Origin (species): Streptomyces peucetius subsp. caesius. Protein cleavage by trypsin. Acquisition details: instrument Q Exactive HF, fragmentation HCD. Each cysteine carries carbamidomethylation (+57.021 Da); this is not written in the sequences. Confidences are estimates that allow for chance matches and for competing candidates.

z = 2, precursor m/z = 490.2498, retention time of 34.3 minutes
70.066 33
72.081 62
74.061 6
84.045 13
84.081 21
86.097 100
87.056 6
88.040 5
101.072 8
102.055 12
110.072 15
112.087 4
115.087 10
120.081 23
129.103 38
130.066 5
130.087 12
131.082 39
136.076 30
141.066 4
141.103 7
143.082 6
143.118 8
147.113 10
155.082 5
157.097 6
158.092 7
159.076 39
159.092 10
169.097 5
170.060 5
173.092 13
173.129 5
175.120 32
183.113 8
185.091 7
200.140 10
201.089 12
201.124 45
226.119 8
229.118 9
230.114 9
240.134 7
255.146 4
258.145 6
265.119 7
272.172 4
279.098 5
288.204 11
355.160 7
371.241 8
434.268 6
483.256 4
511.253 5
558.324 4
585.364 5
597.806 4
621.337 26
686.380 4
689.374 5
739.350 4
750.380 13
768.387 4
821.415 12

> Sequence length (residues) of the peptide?
Residue count: 9.

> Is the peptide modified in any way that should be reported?
No, none.

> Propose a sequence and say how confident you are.
SAAEGFELR (98%)

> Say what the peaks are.
86.097 (imm L/I), 131.082 (a2), 159.076 (b2), 175.120 (y1), 621.337 (y5), 120.081 (imm F), 84.045 (imm E-18), 750.380 (y6), 821.415 (y7), 102.055 (imm E), 288.204 (y2), 230.114 (b3), 158.092 (y1-17), 112.087 (imm R-17), 141.066 (b2-18)